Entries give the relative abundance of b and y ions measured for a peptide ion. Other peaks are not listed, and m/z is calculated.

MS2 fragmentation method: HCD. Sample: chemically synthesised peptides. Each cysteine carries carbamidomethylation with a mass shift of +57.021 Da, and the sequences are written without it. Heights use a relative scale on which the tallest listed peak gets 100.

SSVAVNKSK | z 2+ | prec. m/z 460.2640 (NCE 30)
147.113;8 <y1+>
175.071;28 <b2+>
234.145;6 <y2+>
274.140;14 <b3+>
288.179;2 <y5++>
323.698;8 <y6++>
345.177;10 <b4+>
362.240;6 <y3+>
373.232;23 <y7++>
416.748;11 <y8++>
444.245;1 <b5+>
476.283;23 <y4+>
575.351;39 <y5+>
646.388;100 <y6+>
745.457;30 <y7+>
773.415;3 <b8+>
832.489;2 <y8+>

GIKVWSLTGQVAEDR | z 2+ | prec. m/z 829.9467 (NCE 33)
171.113;3 <b2+>
175.119;16 <y1+>
290.146;8 <y2+>
299.208;10 <b3+>
398.276;51 <b4+>
419.188;3 <y3+>
490.226;7 <y4+>
584.355;6 <b5+>
589.294;4 <y5+>
671.388;4 <b6+>
717.353;3 <y6+>
744.894;10 <y13++>
774.374;22 <y7+>
784.472;2 <b7+>
875.422;33 <y8+>
885.519;1 <b8+>
988.506;22 <y9+>
1075.538;62 <y10+>
1261.617;100 <y11+>
1360.686;36 <y12+>
1488.781;2 <y13+>

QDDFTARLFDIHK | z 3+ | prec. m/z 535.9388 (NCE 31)
147.113;23 <y1+>
244.093;4 <b2+>
284.172;18 <y2+>
397.256;33 <y3+>
464.772;7 <y7++>
500.290;36 <y8++>
512.283;11 <y4+>
550.814;100 <y9++>
624.348;36 <y10++>
659.351;14 <y5+>
681.862;32 <y11++>
739.375;21 <y12++>
772.435;4 <y6+>

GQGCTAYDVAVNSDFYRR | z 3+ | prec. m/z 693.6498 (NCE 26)
186.087;18 <b2+>
243.109;5 <b3+>
403.139;2 <b4+>
564.283;4 <y9++>
613.817;8 <y10++>
641.352;2 <y4+>
671.331;8 <y11++>
752.863;27 <y12++>
788.381;24 <y13++>
838.905;35 <y14++>
918.920;16 <y15++>
947.431;100 <y16++>

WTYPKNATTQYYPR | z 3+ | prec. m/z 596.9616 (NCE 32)
175.119;10 <y1+>
272.172;33 <y2+>
288.134;23 <b2+>
299.653;2 <y4++>
363.682;1 <y5++>
414.206;2 <y6++>
435.235;37 <y3+>
500.248;1 <y8++>
598.298;100 <y4+>
621.317;19 <y10++>
669.844;66 <y11++>
676.345;3 <b5+>
726.357;55 <y5+>
751.375;37 <y12++>
790.388;2 <b6+>
801.899;10 <y13++>
827.405;56 <y6+>
861.425;6 <b7+>
928.452;24 <y7+>
962.473;5 <b8+>
999.489;22 <y8+>
1113.532;39 <y9+>
1241.627;7 <y10+>
1338.680;7 <y11+>

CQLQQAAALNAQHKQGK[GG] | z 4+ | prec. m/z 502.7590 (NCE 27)
261.156;4 <y1+>
289.096;13 <b2+>
318.177;5 <y2+>
379.876;1 <y9+++>
402.181;19 <b3+>
403.555;2 <y10+++>
427.234;2 <y11+++>
446.236;2 <y3+>
455.746;4 <y7++>
512.768;22 <y8++>
530.239;30 <b4+>
569.310;32 <y9++>
574.331;6 <y4+>
604.828;74 <y10++>
640.347;100 <y11++>
658.298;27 <b5+>
675.865;38 <y12++>
711.390;8 <y5+>
729.335;9 <b6+>
739.895;5 <y13++>
800.372;2 <b7+>
839.448;3 <y6+>
871.409;2 <b8+>
910.485;3 <y7+>
1024.528;4 <y8+>

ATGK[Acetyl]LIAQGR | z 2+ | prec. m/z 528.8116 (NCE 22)
173.092;16 <b2+>
175.119;4 <y1+>
232.140;29 <y2+>
360.199;26 <y3+>
400.219;45 <b4+>
414.259;8 <y7++>
431.236;96 <y4+>
442.769;52 <y8++>
493.293;21 <y9++>
513.303;46 <b5+>
544.320;85 <y5+>
626.387;33 <b6+>
657.404;100 <y6+>
697.424;10 <b7+>
825.483;14 <b8+>
827.510;7 <y7+>
882.504;1 <b9+>
884.531;38 <y8+>

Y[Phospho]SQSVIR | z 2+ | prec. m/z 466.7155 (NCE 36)
175.119;66 <y1+>
288.203;47 <y2+>
331.069;14 <b2+>
387.271;26 <y3+>
459.128;8 <b3+>
474.303;100 <y4+>
546.160;2 <b4+>
602.362;45 <y5+>
689.394;44 <y6+>

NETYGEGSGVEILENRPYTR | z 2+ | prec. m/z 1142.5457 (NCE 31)
175.119;41 <y1+>
244.093;42 <b2+>
276.167;10 <y2+>
345.140;20 <b3+>
508.204;4 <b4+>
536.283;72 <y4+>
565.225;4 <b5+>
692.384;6 <y5+>
694.268;6 <b6+>
695.378;4 <y11++>
723.889;11 <y12++>
751.289;3 <b7+>
767.405;6 <y13++>
795.915;100 <y14++>
806.427;45 <y6+>
860.437;8 <y15++>
888.947;18 <y16++>
935.469;5 <y7+>
970.479;16 <y17++>
994.411;5 <b10+>
1021.003;81 <y18++>
1048.553;7 <y8+>
1085.524;10 <y19++>
1123.454;9 <b11+>
1161.637;18 <y9+>
1236.538;6 <b12+>
1478.665;5 <b14+>
1748.809;11 <b16+>

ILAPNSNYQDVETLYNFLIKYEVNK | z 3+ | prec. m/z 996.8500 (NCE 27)
147.113;7 <y1+>
227.175;100 <b2+>
261.156;18 <y2+>
298.213;36 <b3+>
360.224;11 <y3+>
489.267;11 <y4+>
634.356;4 <y10++>
652.330;14 <y5+>
715.888;7 <y11++>
772.430;4 <y12++>
780.425;21 <y6+>
822.953;7 <y13++>
887.475;14 <y14++>
893.509;18 <y7+>
937.009;7 <y15++>
994.522;14 <y16++>
1006.593;14 <y8+>
1058.552;21 <y17++>
1140.083;18 <y18++>
1153.662;7 <y9+>
1197.105;14 <y19++>
1215.600;4 <b11+>
1240.621;25 <y20++>
1267.704;14 <y10+>
1297.642;18 <y21++>
1346.169;100 <y22++>
1381.687;39 <y23++>
1430.768;14 <y11+>
1644.900;4 <y13+>

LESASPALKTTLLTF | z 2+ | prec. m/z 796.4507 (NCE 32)
166.086;35 <y1+>
243.134;82 <b2+>
267.134;100 <y2+>
330.166;33 <b3+>
380.218;4 <y3+>
401.203;7 <b4+>
488.235;12 <b5+>
493.302;2 <y4+>
550.303;3 <b11++>
552.837;2 <y10++>
585.288;1 <b6+>
594.350;5 <y5+>
606.845;2 <b12++>
656.325;8 <b7+>
663.387;2 <b13++>
695.397;1 <y6+>
713.911;1 <b14++>
769.409;7 <b8+>
823.492;8 <y7+>
897.504;2 <b9+>
936.576;4 <y8+>
998.552;4 <b10+>
1007.614;2 <y9+>
1099.599;10 <b11+>
1104.666;30 <y10+>
1191.698;8 <y11+>
1212.683;15 <b12+>
1262.735;2 <y12+>
1325.767;8 <b13+>
1349.767;9 <y13+>